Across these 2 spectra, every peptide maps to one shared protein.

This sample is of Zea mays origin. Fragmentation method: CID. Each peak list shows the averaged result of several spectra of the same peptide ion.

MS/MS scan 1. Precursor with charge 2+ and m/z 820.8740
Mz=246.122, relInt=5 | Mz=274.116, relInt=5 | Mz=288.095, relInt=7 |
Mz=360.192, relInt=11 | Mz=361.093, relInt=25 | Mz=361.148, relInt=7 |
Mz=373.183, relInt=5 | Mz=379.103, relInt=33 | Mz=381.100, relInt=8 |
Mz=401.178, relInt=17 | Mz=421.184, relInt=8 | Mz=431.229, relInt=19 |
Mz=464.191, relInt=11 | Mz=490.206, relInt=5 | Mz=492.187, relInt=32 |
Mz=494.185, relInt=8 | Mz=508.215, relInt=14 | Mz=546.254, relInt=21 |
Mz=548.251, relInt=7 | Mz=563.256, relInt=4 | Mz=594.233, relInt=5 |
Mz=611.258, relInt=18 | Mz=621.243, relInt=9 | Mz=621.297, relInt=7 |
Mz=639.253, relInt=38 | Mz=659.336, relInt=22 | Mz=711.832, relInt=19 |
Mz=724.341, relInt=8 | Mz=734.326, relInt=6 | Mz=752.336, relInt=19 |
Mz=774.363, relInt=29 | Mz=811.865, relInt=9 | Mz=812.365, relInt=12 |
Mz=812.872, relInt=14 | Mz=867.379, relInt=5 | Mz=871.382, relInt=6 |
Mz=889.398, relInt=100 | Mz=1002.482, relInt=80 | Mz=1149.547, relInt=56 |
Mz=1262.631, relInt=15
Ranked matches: {"MSC(cam)LFIN(deam)DLDAGAGR": "confident"}
Annotated peaks: 246.122 internal-C(cam)L-CO, 274.116 internal-C(cam)L, 360.192 y4, 361.093 b3-H2O, 361.148 internal-SC(cam)L, 379.103 b3, 421.184 internal-C(cam)LF, 431.229 y5, 464.191 a4, 492.187 b4, 508.215 internal-SC(cam)LF, 546.254 y6, 611.258 a5, 621.243 b5-H2O, 639.253 b5, 659.336 y7, 711.832 y13²⁺, 724.341 a6, 734.326 b6-H2O, 752.336 b6, 774.363 y8, 811.865 prec-H2O²⁺, 812.365 prec-NH3²⁺, 812.872 prec-NH3²⁺ isotope, 867.379 b7, 871.382 y9-H2O, 889.398 y9, 1002.482 y10, 1149.547 y11, 1262.631 y12

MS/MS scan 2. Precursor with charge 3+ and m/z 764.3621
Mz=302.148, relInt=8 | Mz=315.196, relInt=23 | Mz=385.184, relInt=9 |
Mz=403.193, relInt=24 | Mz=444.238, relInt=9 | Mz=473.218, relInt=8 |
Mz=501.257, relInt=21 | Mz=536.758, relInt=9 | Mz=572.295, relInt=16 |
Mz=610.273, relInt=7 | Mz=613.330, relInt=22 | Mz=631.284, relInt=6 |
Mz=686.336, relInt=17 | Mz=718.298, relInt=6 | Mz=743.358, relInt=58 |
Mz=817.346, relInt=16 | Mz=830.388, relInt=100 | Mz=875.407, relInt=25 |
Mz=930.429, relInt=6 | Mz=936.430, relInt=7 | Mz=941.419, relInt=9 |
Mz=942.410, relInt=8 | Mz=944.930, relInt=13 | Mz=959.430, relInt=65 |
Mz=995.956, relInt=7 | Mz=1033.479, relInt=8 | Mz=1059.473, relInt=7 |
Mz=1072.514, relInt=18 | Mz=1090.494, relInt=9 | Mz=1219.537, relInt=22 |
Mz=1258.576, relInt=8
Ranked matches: {"MGITPIMMSAGELESGNAGEPAK": "confident"}
Annotated peaks: 302.148 b3, 315.196 y3, 385.184 b4-H2O, 403.193 b4, 444.238 y4, 473.218 internal-PIMM, 501.257 y5, 536.758 y11²⁺, 572.295 y6, 613.330 b6, 631.284 internal-PIMMSA, 686.336 y7, 743.358 y8, 830.388 y9, 875.407 b8, 936.430 y19-NH3²⁺, 941.419 y10-H2O, 942.410 y10-NH3, 944.930 y19²⁺, 959.430 y10, 1033.479 b10, 1072.514 y11, 1090.494 b11, 1219.537 b12, 1258.576 y13

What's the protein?
Ribulose bisphosphate carboxylase/oxygenase activase, chloroplastic (RCA1, Q9ZT00).

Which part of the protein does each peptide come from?
MGITPIMMSAGELESGNAGEPAK (178-200), MSCLFINDLDAGAGR (218-232).

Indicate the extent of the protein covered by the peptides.
That is 38 of 433 residues, so 9%.